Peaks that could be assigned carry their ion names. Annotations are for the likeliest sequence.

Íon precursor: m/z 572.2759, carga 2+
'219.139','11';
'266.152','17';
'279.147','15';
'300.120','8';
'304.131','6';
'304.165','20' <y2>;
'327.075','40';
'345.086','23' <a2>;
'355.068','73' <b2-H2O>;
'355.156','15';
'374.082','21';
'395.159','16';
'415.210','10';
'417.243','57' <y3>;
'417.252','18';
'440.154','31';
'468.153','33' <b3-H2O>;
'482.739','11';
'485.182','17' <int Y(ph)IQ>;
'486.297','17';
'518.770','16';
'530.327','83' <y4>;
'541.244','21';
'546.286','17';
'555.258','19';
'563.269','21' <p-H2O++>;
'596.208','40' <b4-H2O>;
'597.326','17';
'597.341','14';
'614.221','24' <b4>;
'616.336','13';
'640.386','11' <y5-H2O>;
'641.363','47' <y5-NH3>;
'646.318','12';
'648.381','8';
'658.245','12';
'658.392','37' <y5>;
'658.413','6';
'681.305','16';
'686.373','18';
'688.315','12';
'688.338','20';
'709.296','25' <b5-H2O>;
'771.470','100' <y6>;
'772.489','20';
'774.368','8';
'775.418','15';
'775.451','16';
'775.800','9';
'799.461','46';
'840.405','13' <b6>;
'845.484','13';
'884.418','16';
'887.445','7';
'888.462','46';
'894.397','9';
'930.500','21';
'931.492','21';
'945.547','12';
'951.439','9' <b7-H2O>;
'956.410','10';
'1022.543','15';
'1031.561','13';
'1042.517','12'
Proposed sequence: EY(ph)IQILER
Estimated probability: 99%
Modified residues: phosphorylation on Y2
Theoretical neutral mass: 1142.5373 Da
Share of listed intensity explained: 45%
Backbone bonds with an ion: 5 of 7
Source protein: Nuclear pore complex protein Nup98-Nup96 (NUP98, P52948)
Residues: 1295-1302
Organism: Homo sapiens
Residues the ladder does not order: E1-Y2, E7-R8

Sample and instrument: Biological source: Homo sapiens. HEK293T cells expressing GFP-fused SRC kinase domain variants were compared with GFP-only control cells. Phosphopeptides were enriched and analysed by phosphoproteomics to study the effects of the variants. Conditions of this sample: strain: HEK293T; material: cell lysate; extract: TiO2 phosphopeptide enrichment. The enzyme used for digestion was trypsin.